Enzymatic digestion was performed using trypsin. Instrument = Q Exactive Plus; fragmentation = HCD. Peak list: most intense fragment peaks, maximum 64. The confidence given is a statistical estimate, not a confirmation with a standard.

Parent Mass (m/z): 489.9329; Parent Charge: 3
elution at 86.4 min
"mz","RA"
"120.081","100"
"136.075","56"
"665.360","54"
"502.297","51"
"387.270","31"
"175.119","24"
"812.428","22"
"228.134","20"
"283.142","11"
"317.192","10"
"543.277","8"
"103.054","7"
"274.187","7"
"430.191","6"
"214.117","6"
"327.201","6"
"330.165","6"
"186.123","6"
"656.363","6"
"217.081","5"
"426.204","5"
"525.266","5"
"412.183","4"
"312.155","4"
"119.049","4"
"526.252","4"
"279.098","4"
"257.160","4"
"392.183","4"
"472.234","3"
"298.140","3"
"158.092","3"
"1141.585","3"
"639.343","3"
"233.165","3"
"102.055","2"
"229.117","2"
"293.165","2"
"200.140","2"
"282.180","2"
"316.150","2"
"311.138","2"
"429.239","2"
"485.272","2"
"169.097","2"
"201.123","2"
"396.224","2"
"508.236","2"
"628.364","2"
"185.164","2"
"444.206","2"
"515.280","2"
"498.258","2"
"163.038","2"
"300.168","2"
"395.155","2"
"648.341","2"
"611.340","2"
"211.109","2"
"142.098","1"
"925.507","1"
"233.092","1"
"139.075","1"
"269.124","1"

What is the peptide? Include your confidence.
{"INVSEIFYDLVR": "almost certain"}

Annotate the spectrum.
102.055 E immonium, 120.081 F immonium, 136.075 Y immonium, 158.092 y_1-NH3, 175.119 y_1, 186.123 int. NV-CO, 200.140 a_2, 201.123 int. DL-CO, 211.109 b_2-NH3, 214.117 int. NV, 217.081 int. SE, 228.134 b_2, 229.117 int. DL, 257.160 y_2-NH3, 274.187 y_2, 279.098 int. YD, 283.142 int. FY-CO, 298.140 int. VSE-H2O, 311.138 int. FY, 312.155 int. SEI-H2O, 316.150 int. VSE, 327.201 b_3, 330.165 int. SEI, 387.270 y_3, 392.183 int. YDL, 396.224 b_4-H2O, 430.191 int. NVSE, 485.272 y_4-NH3, 502.297 y_4, 515.280 a_5, 525.266 b_5-H2O, 526.252 b_5-NH3, 543.277 b_5, 628.364 a_6, 656.363 b_6, 665.360 y_5, 812.428 y_6, 925.507 y_7, 1141.585 y_9

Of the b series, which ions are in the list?
b2, b3, b5 and b6.

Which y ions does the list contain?
y1, y2, y3, y4, y5, y6, y7 and y9.

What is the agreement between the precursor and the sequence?
Calc. m/z 489.9329, error 0.0 ppm.

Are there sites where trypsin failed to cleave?
The peptide contains none.